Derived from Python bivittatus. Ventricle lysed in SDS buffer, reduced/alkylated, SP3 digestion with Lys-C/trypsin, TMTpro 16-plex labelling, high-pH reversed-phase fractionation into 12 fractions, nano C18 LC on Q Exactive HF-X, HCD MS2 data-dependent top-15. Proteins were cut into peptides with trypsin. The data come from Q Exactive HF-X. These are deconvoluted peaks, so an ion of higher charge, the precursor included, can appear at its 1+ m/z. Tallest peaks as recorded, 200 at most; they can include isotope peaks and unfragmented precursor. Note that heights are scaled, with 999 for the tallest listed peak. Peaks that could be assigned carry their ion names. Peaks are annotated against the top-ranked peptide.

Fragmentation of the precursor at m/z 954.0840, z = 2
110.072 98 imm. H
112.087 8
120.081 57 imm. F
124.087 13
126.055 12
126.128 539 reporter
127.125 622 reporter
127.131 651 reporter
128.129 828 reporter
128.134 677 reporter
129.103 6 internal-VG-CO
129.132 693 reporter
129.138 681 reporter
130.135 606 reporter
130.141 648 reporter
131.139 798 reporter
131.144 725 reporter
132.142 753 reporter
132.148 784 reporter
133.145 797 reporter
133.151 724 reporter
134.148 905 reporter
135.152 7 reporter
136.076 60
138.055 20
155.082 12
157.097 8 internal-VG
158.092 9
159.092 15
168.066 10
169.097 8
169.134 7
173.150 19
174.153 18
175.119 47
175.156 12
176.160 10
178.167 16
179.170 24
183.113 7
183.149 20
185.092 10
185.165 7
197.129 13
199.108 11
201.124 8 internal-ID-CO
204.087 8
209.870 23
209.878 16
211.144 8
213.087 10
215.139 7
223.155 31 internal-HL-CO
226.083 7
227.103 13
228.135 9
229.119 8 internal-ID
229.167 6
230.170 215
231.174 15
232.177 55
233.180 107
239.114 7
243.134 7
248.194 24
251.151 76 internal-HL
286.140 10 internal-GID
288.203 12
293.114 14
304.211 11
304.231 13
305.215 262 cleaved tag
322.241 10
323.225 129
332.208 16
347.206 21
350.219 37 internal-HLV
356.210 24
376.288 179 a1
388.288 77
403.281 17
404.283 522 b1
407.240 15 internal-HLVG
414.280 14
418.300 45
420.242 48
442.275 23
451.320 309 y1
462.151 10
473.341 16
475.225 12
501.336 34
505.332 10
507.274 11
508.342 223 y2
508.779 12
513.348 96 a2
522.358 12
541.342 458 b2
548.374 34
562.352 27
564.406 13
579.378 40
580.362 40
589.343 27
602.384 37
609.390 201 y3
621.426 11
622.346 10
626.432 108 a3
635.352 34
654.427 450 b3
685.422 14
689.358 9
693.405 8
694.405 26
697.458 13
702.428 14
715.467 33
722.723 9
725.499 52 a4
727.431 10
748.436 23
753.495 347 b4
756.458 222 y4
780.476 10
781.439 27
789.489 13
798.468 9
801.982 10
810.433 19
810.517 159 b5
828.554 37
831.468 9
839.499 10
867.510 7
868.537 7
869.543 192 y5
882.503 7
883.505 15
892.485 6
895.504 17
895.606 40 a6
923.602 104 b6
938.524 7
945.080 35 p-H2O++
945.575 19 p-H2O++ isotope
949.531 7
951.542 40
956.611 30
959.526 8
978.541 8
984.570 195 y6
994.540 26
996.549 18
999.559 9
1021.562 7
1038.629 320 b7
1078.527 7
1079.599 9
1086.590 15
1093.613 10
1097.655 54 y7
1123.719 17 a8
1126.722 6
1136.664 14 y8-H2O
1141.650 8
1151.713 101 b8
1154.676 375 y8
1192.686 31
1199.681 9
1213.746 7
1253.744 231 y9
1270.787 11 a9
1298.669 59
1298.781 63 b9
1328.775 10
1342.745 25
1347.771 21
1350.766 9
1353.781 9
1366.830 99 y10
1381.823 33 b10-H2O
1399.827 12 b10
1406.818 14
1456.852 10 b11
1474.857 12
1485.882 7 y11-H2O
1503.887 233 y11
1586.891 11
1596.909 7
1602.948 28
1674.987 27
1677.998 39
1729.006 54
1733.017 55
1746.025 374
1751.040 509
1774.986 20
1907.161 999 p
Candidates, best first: {"(+304.21)-VHLVGIDIFTGK(+304.21)": "secure"}
Modifications: a TMTpro tag on the N-terminus and a TMTpro tag on K12
Explained intensity: 83%
Source protein: Eukaryotic translation initiation factor 5A (EIF5A, A0A9F2WG64)